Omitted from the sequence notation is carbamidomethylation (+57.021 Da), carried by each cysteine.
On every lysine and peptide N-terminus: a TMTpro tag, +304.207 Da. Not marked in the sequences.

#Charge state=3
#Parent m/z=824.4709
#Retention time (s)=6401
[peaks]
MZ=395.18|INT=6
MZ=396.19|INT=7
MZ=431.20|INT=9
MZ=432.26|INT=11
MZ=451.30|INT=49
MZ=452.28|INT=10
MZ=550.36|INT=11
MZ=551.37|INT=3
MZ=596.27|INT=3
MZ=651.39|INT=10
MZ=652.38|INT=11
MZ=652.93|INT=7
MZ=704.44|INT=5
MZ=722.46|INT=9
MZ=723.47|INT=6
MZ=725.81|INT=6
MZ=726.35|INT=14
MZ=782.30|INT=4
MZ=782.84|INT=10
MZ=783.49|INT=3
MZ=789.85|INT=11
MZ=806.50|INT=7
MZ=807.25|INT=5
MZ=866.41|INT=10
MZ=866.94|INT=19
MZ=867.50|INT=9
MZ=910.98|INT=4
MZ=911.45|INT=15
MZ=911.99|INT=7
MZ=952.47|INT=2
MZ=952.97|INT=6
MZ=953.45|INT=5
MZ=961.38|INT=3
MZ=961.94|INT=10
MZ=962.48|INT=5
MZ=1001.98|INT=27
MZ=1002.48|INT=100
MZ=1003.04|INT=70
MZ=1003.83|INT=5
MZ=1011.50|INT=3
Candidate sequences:
- GGSNADIAAELFLSVATVK | 0.90
PTMs: only the fixed ones; Error: -0.8 ppm; Matched intensity: 55%; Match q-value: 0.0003; From protein: Putative two-component system response regulator (KY5_6621, A0A291QIU3); Location: 176-194
Fragment matches:
y1 +K	451.30
y2 +V	550.36
y3 +T	651.39
y4 +A	722.46
b6	806.50
b11²⁺	652.38
b12²⁺ +F	726.35
b13²⁺ +L	782.84
b16²⁺ +SVA	911.45
b17²⁺ +T	961.94
y4-H2O	704.44
b15-H2O²⁺	866.41
b17-H2O²⁺	952.47
b18-H2O²⁺	1002.48
a8	962.48
y1 13C	452.28
y2 13C	551.37
y4 13C	723.47

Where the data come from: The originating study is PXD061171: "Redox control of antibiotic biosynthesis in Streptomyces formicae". Sample from Streptomyces formicae. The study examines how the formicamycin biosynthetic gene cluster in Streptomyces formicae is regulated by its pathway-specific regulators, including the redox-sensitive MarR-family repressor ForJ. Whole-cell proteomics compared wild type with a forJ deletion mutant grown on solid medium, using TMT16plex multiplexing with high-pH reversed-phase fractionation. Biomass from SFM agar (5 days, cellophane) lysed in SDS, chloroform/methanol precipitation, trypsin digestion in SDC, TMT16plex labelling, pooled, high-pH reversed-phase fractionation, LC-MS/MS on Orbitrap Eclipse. Recorded for this sample: material: whole-cell biomass; medium: SFM agar; time: 5 days growth. Proteins were subjected to digestion with trypsin. Precursors were fragmented using CID; instrument: Orbitrap Eclipse. The fragment scans are low resolution (about ±0.5 m/z).